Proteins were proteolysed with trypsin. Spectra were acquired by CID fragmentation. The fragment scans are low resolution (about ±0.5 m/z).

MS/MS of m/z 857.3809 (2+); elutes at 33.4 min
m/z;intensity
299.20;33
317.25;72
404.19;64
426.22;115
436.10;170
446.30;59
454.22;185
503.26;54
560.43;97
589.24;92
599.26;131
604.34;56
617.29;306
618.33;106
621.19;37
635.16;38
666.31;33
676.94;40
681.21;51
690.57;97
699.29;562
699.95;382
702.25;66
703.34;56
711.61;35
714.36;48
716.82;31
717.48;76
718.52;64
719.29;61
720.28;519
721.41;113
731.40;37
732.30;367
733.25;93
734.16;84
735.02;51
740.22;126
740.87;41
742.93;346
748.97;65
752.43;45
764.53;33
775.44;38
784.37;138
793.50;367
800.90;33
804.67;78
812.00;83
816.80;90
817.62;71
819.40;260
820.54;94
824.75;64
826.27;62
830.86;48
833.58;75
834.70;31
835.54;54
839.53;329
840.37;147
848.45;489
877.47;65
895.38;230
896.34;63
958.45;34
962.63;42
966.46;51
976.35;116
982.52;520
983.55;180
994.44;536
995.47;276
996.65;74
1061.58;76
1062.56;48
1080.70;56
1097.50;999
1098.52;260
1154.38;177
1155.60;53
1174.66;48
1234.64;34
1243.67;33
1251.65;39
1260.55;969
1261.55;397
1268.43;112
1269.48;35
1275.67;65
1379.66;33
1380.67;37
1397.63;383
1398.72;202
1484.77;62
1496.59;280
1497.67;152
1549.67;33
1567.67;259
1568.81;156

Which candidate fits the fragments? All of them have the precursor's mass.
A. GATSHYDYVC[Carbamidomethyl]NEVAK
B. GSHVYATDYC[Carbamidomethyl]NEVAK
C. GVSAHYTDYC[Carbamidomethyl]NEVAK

A, i.e. GATSHYDYVC[Carbamidomethyl]NEVAK. Series b and y, matched ions: 25 for A, 15 for B and 16 for C.

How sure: 99%
Annotated peaks: 446.30 is y4 | 560.43 is y5 +N | 720.28 is y6 +C[Carbamidomethyl] | 819.40 is y7 +V | 982.52 is y8 +Y | 1097.50 is y9 +D | 1260.55 is y10 +Y | 1397.63 is y11 +H | 1484.77 is y12 +S | 742.93 is y12++ | 793.50 is y13++ +T | 454.22 is b5 | 617.29 is b6 +Y | 732.30 is b7 +D | 895.38 is b8 +Y | 994.44 is b9 +V | 1154.38 is b10 +C[Carbamidomethyl] | 1268.43 is b11 +N | 1496.59 is b13 +EV | 1567.67 is b14 +A | 702.25 is y6-H2O | 436.10 is b5-H2O | 599.26 is b6-H2O | 714.36 is b7-H2O | 877.47 is b8-H2O | 976.35 is b9-H2O | 1549.67 is b14-H2O | 426.22 is a5 | 589.24 is a6 | 966.46 is a9 | 699.29 is y11++ or b12++ | 784.37 is b14++ or y13-H2O++ | 848.45 is prec-H2O++ | 618.33 is b6 isotope | 721.41 is y6 isotope | 733.25 is b7 isotope | 820.54 is y7 isotope | 896.34 is b8 isotope | 983.55 is y8 isotope | 995.47 is b9 isotope | 1098.52 is y9 isotope | 1261.55 is y10 isotope | 1269.48 is b11 isotope | 1398.72 is y11 isotope | 1497.67 is b13 isotope | 1568.81 is b14 isotope